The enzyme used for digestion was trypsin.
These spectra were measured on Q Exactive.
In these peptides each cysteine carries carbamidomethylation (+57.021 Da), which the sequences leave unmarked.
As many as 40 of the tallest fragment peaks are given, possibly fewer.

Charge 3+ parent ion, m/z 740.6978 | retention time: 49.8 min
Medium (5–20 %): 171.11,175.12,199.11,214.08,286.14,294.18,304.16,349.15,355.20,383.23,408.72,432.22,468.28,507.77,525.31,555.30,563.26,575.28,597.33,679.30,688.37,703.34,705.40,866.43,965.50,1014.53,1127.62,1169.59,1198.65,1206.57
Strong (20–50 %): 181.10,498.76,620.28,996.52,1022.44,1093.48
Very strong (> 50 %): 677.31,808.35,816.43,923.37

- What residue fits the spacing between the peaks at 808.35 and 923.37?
  The residue matching the gap of 115.02 is aspartate (D), residue mass 115.03.

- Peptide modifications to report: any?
  No, none.

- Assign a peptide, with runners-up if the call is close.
  IPSAVGYQPTLAVDMGGMQER - 0.95

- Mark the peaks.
  internal AV = 171.11 | y1 = 175.12 | internal PT-H2O = 181.10 | internal PT = 199.11 | internal AVD = 286.14 | y2 = 304.16 | internal GYQ = 349.15 | internal PSAV = 355.20 | internal PTLA = 383.23 | y3 = 432.22 | b5 = 468.28 | b6 = 525.31 | y4 = 563.26 | internal PSAVGY = 575.28 | internal PTLAVD = 597.33 | y5 = 620.28 | y6 = 677.31 | b7 = 688.37 | y7 = 808.35 | b8 = 816.43 | y8 = 923.37 | b10-H2O = 996.52 | b10 = 1014.53 | y9 = 1022.44 | y10 = 1093.48 | b11 = 1127.62 | b12 = 1198.65 | y11 = 1206.57

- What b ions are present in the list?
  b5, b6, b7, b8, b10, b11 and b12.